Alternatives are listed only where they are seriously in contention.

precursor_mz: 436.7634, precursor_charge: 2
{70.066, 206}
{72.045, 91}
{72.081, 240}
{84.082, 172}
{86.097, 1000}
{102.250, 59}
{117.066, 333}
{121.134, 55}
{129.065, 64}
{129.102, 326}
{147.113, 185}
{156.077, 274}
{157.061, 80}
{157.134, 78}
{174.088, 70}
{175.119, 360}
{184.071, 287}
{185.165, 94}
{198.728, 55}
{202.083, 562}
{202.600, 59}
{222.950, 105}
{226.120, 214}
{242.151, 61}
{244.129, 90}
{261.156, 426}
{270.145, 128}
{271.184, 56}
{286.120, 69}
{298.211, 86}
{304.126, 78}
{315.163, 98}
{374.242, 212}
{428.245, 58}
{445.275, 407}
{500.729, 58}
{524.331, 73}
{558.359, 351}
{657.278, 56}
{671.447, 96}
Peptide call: (cam)-SGLLALNK
How sure: leaning
Measured neutral mass: 871.512 Da
Fragment ions:
y1	147.113
y2	261.156
y3	374.242
y4	445.275
y5	558.359
y6	671.447
b2	202.083
b3	315.163
b4	428.245
y1-H2O	129.102
y2-NH3	244.129
b2-H2O	184.071
a1	117.066
a2	174.088
int. LLA	298.211
imm(K-NH3)	84.082
imm(L/I)	86.097

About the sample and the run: The sample originates from Verticillium dahliae JR2. Recorded for this sample: strain: JR2; material: mycelium; medium: potato dextrose medium; time: 72 h growth; extract: GFP-Trap affinity pull-down. Digested with trypsin. Data acquired on Q Exactive HF. These are deconvoluted peaks, so an ion of higher charge, the precursor included, can appear at its 1+ m/z.